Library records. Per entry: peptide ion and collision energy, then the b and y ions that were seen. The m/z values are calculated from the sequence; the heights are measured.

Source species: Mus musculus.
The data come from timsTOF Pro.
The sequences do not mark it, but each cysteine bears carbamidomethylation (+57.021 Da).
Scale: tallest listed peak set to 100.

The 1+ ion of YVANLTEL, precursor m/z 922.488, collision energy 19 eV
791.393 100 = b7
662.351 98 = b6
589.319 80 = y5
561.303 71 = b5
448.219 65 = b4

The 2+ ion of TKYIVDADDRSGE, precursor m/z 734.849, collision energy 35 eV
448.215 100 = y4
963.401 96 = y9
1021.484 95 = b9
1076.485 83 = y10
393.213 82 = b3
864.333 80 = y8
906.457 59 = b8
605.366 58 = b5
749.306 57 = y7
563.242 42 = y5
678.269 32 = y6
791.430 28 = b7
720.393 27 = b6
506.297 13 = b4

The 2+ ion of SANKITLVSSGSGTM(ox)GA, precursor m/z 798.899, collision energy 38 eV
615.346 100 = b6
452.181 78 = y5
728.430 67 = b7
869.367 59 = y10
770.299 57 = y9
683.266 55 = y8
827.499 54 = b8
914.531 52 = b9
596.234 40 = y7
1001.563 40 = b10
514.298 29 = b5

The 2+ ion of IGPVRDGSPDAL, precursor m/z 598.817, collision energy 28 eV
782.416 100 = b8
415.219 92 = y4
994.495 78 = b10
367.234 75 = b4
695.383 74 = b7
638.362 49 = b6
502.251 45 = y5
674.299 42 = y7
830.400 38 = y8
559.272 37 = y6
523.335 32 = b5
879.468 32 = b9
1065.532 26 = b11
929.469 25 = y9
1083.543 9 = y11
1026.521 7 = y10

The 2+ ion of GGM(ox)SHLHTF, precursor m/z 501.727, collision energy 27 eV
517.277 100 = y4
654.336 96 = y5
404.193 80 = y3
599.261 64 = b6
736.320 54 = b7
837.367 52 = b8
486.177 48 = b5
741.368 43 = y6

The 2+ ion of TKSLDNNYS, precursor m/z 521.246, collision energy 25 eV
773.379 100 = b7
936.442 73 = b8
545.293 66 = b5
812.342 33 = y7
659.336 31 = b6

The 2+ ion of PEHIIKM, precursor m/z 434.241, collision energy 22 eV
641.380 100 = y5
477.246 89 = b4
590.330 82 = b5
391.237 68 = y3
364.162 64 = b3
718.425 64 = b6
770.423 52 = y6
504.321 48 = y4

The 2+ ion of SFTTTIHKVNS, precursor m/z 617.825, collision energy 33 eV
336.155 100 = b3
798.447 100 = y7
584.315 83 = y5
1000.542 71 = y9
916.489 59 = b8
899.495 59 = y8
447.256 57 = y4
1015.557 56 = b9
319.161 53 = y3
437.203 41 = b4
538.251 40 = b5
697.399 36 = y6
788.394 26 = b7

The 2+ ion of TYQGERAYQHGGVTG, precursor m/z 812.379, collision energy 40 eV
579.241 100 = b5
969.442 92 = b8
527.257 89 = y6
806.379 81 = b7
735.342 74 = b6
1097.501 48 = b9

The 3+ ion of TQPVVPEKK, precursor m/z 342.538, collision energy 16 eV
501.303 100 = y4
398.750 93 = y7 2+
699.440 78 = y6
327.166 66 = b3
600.372 26 = y5
426.235 22 = b4

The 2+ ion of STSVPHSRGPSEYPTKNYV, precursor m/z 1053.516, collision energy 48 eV
375.187 100 = b4
472.240 81 = b5
523.287 56 = y4
609.299 47 = b6
1093.538 45 = b11
721.388 40 = y6
852.432 18 = b8